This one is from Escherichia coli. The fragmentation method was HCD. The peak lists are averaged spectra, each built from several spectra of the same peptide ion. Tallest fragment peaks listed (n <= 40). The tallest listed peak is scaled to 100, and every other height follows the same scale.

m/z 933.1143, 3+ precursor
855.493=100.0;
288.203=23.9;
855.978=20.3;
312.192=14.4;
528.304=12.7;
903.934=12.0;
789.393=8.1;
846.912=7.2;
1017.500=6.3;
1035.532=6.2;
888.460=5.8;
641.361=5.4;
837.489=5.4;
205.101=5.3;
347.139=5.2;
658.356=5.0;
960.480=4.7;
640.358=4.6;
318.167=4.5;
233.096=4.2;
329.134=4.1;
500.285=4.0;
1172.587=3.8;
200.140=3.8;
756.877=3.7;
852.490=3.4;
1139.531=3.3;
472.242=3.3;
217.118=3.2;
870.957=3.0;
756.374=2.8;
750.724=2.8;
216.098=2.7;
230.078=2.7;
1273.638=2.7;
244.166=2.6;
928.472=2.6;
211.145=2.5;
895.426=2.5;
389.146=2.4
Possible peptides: {"M(+15.99)ETTALTNLNYQQTHFVMSAPDIR": 0.99}
Modified residues: oxidation on M1
Molecular formula: C120H189N33O40S2
Theoretical neutral mass: 2796.3211 Da
Intensity explained: 30%
Peak assignments:
855.493=100.0 (?);
288.203=23.9 (y2+);
855.978=20.3 (?);
312.192=14.4 (?);
528.304=12.7 (?);
903.934=12.0 (y15++);
789.393=8.1 (y7+);
846.912=7.2 (y14++);
1017.500=6.3 (y17++);
1035.532=6.2 (y9+);
888.460=5.8 (y8+);
641.361=5.4 (?);
837.489=5.4 (?);
205.101=5.3 (?);
347.139=5.2 (?);
658.356=5.0 (y6+);
960.480=4.7 (y16++);
640.358=4.6 (?);
318.167=4.5 (?);
233.096=4.2 (?);
329.134=4.1 (?);
500.285=4.0 (y4+);
1172.587=3.8 (y10+);
200.140=3.8 (?);
756.877=3.7 (y13-H2O++ isotope);
852.490=3.4 (?);
1139.531=3.3 (?);
472.242=3.3 (?);
217.118=3.2 (?);
870.957=3.0 (?);
756.374=2.8 (y13-H2O++);
750.724=2.8 (?);
216.098=2.7 (?);
230.078=2.7 (?);
1273.638=2.7 (y11+);
244.166=2.6 (?);
928.472=2.6 (?);
211.145=2.5 (?);
895.426=2.5 (y15-NH3++);
389.146=2.4 (?)